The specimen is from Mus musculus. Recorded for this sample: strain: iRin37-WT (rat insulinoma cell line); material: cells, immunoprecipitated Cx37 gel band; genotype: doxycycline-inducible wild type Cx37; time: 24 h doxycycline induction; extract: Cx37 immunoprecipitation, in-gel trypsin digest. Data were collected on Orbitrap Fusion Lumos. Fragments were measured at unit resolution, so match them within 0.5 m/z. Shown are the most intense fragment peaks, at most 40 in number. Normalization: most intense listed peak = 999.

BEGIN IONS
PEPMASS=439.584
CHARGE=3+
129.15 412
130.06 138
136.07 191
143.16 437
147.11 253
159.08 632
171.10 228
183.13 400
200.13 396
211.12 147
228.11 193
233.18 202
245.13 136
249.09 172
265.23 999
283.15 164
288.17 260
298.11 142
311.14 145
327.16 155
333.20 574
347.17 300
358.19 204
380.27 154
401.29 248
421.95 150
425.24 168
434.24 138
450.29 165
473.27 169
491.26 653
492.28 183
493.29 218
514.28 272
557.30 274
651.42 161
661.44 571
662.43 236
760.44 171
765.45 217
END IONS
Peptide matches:
1. AKM[+15.9949]PLVGLGTWK	50%
2. AKM[+15.9949]PIVGLGTWK	50%
I/L variants: identical fragment masses.
Precursor neutral mass: 1315.730 Da
Peaks accounted for (first sequence):
147.11 y1
333.20 y2
434.24 y3
491.26 y4
661.44 y6
760.44 y7
200.13 b2
347.17 b3
557.30 b5
129.15 y1-H2O
473.27 y4-H2O
183.13 b2-NH3
159.08 immonium W
492.28 y4 isotope
662.43 y6 isotope